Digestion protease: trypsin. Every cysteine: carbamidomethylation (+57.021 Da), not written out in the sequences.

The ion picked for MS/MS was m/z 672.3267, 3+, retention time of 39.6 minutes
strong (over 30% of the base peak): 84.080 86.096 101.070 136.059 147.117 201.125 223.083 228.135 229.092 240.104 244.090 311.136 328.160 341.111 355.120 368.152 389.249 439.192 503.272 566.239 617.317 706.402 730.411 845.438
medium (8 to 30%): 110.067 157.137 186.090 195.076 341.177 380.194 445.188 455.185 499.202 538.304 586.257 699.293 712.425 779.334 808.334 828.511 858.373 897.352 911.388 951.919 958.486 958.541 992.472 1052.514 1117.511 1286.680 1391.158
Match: SEQQAQGADAAIDLNNELK
Estimated probability: 0.90
Chemical formula: C82H135N25O34; Precursor error: -1.0 ppm; Intensity explained: 38%; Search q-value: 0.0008; Stretches of unproven order: S1-G7, A8-A11, E17-L18
Fragment assignments: immonium L/I 86.10, y7 845.44, y4 503.27, y5 617.32, int QQA 328.16, y6 730.41, immonium K-NH3 84.08, immonium Q 101.07, y1 147.12, y3 389.25, b4-H2O 455.19, y6-H2O 712.43, b9-H2O 897.35, y8 958.54, y12 1286.68